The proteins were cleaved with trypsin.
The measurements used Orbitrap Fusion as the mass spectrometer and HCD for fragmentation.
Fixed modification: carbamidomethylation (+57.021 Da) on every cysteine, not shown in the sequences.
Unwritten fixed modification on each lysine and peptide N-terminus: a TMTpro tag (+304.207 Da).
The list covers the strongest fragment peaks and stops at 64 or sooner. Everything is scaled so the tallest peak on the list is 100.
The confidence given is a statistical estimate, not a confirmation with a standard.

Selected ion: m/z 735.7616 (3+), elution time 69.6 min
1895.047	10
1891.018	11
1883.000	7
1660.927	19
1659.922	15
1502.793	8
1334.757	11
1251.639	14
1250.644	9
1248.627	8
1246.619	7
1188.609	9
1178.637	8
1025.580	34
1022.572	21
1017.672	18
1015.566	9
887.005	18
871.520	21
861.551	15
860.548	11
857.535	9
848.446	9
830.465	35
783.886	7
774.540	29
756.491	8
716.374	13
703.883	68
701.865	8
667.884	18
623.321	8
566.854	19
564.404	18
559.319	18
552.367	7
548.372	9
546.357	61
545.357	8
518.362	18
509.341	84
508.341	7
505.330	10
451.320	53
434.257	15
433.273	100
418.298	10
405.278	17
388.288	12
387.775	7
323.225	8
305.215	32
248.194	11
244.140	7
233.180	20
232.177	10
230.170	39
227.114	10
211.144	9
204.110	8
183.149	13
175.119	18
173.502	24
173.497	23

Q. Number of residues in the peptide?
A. A total of 14 residues.

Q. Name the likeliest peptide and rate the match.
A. QLPIDSDDSRPLLK [almost certain, 99%]

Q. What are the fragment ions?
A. 433.273 [b1], 509.341 [y6^2], 546.357 [b2], 451.320 [y1], 830.465 [y12^2], 305.215 [tag ion], 774.540 [y4], 871.520 [b5], 1660.927 [y12 M+1], 566.854 [y7^2], 518.362 [a2], 667.884 [y9^2], 1017.672 [y6], 564.404 [y2], 887.005 [y13^2], 405.278 [a1], 1659.922 [y12], 716.374 [b10^2], 183.149 [LP-CO internal], 1334.757 [y9], 211.144 [LP internal], 1188.609 [b8], 756.491 [b4], 244.140 [SR internal], 387.775 [y4^2]

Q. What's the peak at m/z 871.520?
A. The peak at m/z 871.520 is the ion b5, which here means the first 5 residues (QLPID), charge 1+.